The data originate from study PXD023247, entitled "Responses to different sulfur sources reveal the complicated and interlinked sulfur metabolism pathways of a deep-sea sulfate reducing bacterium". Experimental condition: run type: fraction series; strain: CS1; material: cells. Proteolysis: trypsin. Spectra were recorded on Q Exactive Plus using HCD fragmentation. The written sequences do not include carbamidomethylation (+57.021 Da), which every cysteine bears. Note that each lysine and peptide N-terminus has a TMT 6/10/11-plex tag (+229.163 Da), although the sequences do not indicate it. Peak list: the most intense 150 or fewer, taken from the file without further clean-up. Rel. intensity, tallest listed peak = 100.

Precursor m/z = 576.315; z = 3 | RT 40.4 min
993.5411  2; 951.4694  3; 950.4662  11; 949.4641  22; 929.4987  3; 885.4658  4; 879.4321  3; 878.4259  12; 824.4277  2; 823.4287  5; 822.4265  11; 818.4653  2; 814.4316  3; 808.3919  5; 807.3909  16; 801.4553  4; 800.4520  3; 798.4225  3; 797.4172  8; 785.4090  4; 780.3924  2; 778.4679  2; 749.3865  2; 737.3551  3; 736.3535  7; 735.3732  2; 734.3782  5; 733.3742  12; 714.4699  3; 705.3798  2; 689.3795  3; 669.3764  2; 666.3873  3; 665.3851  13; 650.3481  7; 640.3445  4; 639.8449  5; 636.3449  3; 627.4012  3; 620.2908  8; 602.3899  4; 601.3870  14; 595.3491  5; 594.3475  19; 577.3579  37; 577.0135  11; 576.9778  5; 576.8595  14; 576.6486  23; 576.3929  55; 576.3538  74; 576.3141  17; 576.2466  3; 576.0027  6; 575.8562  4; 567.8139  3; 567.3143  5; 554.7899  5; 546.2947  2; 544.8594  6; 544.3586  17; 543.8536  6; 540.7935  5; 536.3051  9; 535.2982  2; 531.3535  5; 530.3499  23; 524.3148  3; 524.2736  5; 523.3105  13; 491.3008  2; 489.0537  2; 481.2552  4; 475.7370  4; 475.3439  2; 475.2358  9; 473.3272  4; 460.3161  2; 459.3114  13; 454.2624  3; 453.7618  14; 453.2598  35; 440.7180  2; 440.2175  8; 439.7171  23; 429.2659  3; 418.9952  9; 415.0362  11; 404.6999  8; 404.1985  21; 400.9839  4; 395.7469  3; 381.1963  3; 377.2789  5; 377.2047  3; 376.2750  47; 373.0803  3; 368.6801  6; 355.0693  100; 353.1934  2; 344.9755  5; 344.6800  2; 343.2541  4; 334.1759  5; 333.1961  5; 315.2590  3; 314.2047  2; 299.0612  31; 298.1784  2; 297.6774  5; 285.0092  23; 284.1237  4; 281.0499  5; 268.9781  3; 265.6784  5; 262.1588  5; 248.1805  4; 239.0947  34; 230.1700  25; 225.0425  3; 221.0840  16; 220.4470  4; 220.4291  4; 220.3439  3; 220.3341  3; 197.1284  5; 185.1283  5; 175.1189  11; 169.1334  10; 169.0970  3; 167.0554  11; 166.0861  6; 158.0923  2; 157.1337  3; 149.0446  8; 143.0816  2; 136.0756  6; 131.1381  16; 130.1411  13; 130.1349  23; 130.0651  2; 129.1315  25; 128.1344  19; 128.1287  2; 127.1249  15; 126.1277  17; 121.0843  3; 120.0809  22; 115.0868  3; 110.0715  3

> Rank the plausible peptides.
1. M[Oxidation]FPDAAALAAM[Oxidation]K (firm)

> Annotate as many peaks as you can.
[(120.0809, "immonium F"), (121.0843, "immonium F iso1"), (126.1277, "reporter ion"), (127.1249, "reporter ion"), (128.1287, "reporter ion"), (128.1344, "reporter ion"), (129.1315, "reporter ion"), (130.1349, "reporter ion"), (130.1411, "reporter ion"), (131.1381, "reporter ion"), (230.1700, "tag ion"), (262.1588, "y2++"), (265.6784, "y3-CH4SO++"), (284.1237, "int PDA"), (297.6774, "y3++"), (298.1784, "y3++ iso1"), (333.1961, "y4++"), (376.2750, "y1"), (377.2047, "b1"), (377.2789, "y1 iso1"), (459.3114, "y2-CH4SO"), (460.3161, "y2-CH4SO iso1"), (523.3105, "y2"), (524.2736, "b2"), (524.3148, "y2 iso1"), (530.3499, "y3-CH4SO"), (531.3535, "y3-CH4SO iso1"), (576.3141, "precursor+++"), (576.6486, "precursor+++ iso1"), (576.9778, "precursor+++ iso2"), (594.3475, "y3"), (595.3491, "y3 iso1"), (601.3870, "y4-CH4SO"), (602.3899, "y4-CH4SO iso1"), (665.3851, "y4"), (666.3873, "y4 iso1"), (714.4699, "y5-CH4SO"), (736.3535, "b4"), (737.3551, "b4 iso1"), (778.4679, "y5"), (807.3909, "b5"), (808.3919, "b5 iso1"), (814.4316, "b6-CH4SO"), (878.4259, "b6"), (879.4321, "b6 iso1"), (885.4658, "b7-CH4SO"), (949.4641, "b7"), (950.4662, "b7 iso1"), (951.4694, "b7 iso2")]

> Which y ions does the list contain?
y1, y2, y3, y4 and y5.